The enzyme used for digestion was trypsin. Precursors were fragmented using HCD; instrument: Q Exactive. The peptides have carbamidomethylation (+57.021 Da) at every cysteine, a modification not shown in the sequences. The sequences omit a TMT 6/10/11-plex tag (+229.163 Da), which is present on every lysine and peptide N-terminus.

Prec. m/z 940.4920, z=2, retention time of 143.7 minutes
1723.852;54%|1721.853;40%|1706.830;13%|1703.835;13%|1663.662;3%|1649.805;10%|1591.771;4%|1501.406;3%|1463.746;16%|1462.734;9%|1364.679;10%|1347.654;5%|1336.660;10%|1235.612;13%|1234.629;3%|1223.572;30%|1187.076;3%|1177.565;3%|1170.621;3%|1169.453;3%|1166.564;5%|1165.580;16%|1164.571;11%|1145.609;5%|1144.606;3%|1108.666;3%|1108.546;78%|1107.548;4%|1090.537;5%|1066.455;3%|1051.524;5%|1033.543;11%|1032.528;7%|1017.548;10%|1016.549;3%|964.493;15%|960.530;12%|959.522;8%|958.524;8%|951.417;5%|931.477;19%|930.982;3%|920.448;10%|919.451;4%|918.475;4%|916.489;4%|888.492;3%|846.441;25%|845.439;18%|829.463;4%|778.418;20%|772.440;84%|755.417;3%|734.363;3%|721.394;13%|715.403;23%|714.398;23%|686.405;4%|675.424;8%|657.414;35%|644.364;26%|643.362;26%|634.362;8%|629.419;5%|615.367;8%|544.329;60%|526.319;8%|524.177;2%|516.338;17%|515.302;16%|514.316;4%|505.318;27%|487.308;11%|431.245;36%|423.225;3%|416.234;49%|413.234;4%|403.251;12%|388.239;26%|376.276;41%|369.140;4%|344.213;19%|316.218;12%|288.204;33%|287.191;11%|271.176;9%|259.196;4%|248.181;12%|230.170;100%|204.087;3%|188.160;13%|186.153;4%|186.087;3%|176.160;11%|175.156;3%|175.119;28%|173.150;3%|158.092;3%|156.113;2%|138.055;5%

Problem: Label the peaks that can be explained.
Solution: 376.276 y1 +K, 505.318 y2 +E, 634.362 y3 +E, 721.394 y4 +S, 778.418 y5 +G, 964.493 y6 +W, 1051.524 y7 +S, 1108.546 y8 +G, 1223.572 y9 +N(+0.98), 1336.660 y10 +L, 344.213 b1 +N, 431.245 b2 +S, 544.329 b3 +L, 657.414 b4 +L, 772.440 b5 +N(+0.98), 829.463 b6 +G, 916.489 b7 +S, 487.308 y2-H2O, 1090.537 y8-H2O, 413.234 b2-H2O, 526.319 b3-H2O, 755.417 b5-NH3, 316.218 a1, 403.251 a2, 516.338 a3, 629.419 a4, 230.170 whole tag

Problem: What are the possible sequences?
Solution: NSLLN(+0.98)GSWGSEEK 0.99